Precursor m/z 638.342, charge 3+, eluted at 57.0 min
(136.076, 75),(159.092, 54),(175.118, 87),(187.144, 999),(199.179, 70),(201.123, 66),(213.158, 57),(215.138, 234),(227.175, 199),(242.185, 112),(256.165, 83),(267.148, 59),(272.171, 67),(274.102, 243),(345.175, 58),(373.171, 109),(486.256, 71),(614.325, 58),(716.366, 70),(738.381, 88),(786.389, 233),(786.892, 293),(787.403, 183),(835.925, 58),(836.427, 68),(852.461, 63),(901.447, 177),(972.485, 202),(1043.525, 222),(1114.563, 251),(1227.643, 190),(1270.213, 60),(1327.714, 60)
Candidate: TITGDVVLAAAYSHELPR
Match probability: 0.99
Modifications: none
Formula: C85H137N23O27
Protein match: Large ribosomal subunit protein uL18 (RPL5, P26321)
Protein's organism: Saccharomyces cerevisiae
Measured neutral mass: 1912.004 Da
Order not shown by the fragments: T1-I2, T3-V7, S13-L16
What each peak is: 175.118 y(1) | 272.171 y(2) | 738.381 y(6) | 901.447 y(7) | 972.485 y(8) | 1043.525 y(9) | 1114.563 y(10) | 1227.643 y(11) | 614.325 y(11)²⁺ | 215.138 b(2) | 187.144 a(2) | 213.158 int VL | 256.165 int LAA | 274.102 int TGD | 373.171 int TGDV | 136.076 imm. Y

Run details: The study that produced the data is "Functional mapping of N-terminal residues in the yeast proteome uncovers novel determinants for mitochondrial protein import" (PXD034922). Source organism: Saccharomyces cerevisiae. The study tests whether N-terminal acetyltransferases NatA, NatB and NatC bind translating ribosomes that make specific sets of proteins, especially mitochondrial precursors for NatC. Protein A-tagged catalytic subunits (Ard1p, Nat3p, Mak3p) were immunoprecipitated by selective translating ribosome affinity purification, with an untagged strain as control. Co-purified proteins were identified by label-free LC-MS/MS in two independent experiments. Sample details: strain: BY4741; material: cells; genotype: ARD1-protein A tagged; treatment: bait Ard1p (NatA); extract: IgG affinity purification of translating ribosomes (sel-TRAP). Protease used: trypsin. Note that the data were acquired on Q Exactive with HCD fragmentation.